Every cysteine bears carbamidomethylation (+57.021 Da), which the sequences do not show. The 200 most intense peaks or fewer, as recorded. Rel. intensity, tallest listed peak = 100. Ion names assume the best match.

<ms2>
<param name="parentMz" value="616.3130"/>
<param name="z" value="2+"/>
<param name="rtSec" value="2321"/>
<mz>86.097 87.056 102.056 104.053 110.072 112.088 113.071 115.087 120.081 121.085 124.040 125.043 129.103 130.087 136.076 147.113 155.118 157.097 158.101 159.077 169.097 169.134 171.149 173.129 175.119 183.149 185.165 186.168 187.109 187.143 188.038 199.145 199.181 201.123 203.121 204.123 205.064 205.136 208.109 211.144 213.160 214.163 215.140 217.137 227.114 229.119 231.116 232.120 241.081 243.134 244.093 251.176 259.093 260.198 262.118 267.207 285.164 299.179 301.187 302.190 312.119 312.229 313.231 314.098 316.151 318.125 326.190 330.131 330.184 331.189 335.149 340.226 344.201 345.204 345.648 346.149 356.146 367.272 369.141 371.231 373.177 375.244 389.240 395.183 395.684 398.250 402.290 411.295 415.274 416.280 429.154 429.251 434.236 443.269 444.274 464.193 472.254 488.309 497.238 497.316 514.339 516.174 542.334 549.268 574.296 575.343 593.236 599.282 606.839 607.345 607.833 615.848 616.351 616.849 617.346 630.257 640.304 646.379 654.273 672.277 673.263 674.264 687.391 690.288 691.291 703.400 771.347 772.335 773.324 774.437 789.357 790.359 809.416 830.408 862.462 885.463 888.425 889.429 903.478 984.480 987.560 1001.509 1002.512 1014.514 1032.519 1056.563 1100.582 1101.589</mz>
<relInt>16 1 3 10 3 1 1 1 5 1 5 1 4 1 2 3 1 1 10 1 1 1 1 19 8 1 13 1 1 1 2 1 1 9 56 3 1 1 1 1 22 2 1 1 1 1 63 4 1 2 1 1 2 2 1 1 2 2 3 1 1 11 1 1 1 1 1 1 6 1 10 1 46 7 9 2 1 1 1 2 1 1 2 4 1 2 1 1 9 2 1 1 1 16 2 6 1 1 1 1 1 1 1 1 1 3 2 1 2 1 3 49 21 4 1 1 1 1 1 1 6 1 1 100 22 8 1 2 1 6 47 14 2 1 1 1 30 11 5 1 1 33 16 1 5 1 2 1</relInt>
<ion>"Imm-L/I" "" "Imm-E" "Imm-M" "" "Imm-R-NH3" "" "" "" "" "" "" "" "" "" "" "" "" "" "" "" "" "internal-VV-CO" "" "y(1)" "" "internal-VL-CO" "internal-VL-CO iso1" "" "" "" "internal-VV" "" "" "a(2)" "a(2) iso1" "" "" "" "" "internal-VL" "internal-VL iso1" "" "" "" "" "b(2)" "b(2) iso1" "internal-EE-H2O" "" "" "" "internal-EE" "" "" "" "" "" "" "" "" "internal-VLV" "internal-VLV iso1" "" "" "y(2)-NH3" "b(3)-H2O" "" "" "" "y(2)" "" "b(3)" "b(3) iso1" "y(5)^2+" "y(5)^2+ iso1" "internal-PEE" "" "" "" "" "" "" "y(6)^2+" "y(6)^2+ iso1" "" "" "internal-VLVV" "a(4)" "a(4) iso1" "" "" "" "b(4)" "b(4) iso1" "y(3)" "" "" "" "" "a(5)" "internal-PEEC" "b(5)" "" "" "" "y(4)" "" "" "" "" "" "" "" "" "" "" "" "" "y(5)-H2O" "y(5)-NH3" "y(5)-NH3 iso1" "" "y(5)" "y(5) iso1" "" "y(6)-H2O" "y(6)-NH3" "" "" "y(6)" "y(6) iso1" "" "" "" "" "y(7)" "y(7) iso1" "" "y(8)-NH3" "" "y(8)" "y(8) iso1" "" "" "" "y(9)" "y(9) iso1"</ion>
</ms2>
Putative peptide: MVLVVPEECR [99%]
Mods: only the fixed ones | Theoretical neutral mass: 1230.6101 Da | Error: +1.1 ppm | Matched intensity: 73% | Source protein: N-succinylarginine dihydrolase (astB, Q7N2H0) | Measured neutral mass: 1230.611 Da

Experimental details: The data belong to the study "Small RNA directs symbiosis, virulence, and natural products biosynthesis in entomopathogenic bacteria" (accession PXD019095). The material is from Photorhabdus laumondii. Enzymatic digestion was performed using trypsin. These spectra were measured on Q Exactive.